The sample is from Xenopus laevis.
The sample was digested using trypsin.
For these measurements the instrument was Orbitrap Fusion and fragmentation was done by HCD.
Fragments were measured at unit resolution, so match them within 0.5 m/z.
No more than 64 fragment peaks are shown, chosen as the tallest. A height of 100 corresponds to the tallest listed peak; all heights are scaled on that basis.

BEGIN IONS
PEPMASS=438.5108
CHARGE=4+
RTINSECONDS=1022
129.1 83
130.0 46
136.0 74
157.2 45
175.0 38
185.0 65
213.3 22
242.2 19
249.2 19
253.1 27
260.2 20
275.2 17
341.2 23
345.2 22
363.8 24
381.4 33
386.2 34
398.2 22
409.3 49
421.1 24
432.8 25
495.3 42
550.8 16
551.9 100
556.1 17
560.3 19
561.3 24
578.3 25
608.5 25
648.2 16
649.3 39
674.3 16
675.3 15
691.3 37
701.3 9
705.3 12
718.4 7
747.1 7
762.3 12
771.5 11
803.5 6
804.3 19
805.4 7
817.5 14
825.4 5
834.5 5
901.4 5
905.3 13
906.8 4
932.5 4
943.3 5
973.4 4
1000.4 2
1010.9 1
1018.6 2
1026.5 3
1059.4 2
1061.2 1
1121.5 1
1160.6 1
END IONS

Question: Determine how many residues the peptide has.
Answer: Length: 15 residues.

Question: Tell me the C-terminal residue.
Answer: K, that is, lysine.

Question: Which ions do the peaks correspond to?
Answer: 275.2 [y(2) +KK]; 561.3 [y(5) +ATN]; 674.3 [y(6) +I]; 771.5 [y(7) +P]; 386.2 [y(7)++]; 718.4 [b(6)]; 817.5 [b(7) +V]; 409.3 [b(7)++]; 129.1 [y(1)-H2O]; 249.2 [b(2)-NH3]; 701.3 [b(6)-NH3]; 345.2 [b(3)-H2O or y(9)+++]; 136.0 [imm Y]

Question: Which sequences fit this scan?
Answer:
1. KHPLELVYPIATNKK | 90%
2. GVLHLEIDLIFNLVR | 5%
Different peptides fit this precursor.